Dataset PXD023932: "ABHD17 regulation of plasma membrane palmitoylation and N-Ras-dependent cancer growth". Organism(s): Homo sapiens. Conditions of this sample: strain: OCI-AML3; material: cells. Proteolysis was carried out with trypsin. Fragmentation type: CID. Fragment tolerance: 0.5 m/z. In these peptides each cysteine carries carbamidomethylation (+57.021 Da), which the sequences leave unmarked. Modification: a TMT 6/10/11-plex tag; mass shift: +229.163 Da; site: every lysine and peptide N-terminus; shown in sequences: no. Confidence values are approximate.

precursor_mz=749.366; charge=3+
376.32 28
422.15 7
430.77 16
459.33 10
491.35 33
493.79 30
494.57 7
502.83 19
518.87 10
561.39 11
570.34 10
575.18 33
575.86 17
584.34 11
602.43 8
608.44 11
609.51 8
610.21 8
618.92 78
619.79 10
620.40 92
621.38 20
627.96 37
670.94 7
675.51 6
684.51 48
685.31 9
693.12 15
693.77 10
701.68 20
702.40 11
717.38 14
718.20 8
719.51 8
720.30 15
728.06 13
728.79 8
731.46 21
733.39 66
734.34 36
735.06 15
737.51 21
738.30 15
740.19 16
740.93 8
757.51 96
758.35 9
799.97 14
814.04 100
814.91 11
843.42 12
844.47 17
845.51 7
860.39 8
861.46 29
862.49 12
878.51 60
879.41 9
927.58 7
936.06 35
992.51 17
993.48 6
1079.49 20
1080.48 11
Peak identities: y1 +K at 376.32, y2 +D at 491.35, y3 +E at 620.40, y4 +I at 733.39, y5 +Q at 861.46, y6 +M at 992.51, y7 +S at 1079.49, b3 +TYN at 608.44, b5 +HD at 860.39, b5²⁺ at 430.77, b6²⁺ +G at 459.33, b7²⁺ +S at 502.83, b8²⁺ +Y at 584.34, b9²⁺ +S at 627.96, b11²⁺ +MQ at 757.51, b12²⁺ +I at 814.04, b13²⁺ +E at 878.51, b14²⁺ +D at 936.06, y5-NH3 at 844.47, b7-H2O²⁺ at 493.79, b9-H2O²⁺ at 618.92, b10-H2O²⁺ at 684.51, y10²⁺ or b10²⁺ at 693.77, y5-H2O or b5-NH3 at 843.42, y3 iso1 at 621.38, y4 iso1 at 734.34, y5-NH3 iso1 at 845.51, y5 iso1 at 862.49, y6 iso1 at 993.48, y7 iso1 at 1080.48
First choice: TYNHDGSYSMQIEDK
Confidence: 99%
Formula: C91[13C]8H150N22[15N]2O33S
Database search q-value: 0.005
Source protein: Methylcrotonoyl-CoA carboxylase subunit alpha, mitochondrial (MCCC1, Q96RQ3)
Position in protein: 567-581
Organism: Homo sapiens
Observed mass: 2245.076 Da
Cleavage: one end was not made by the enzyme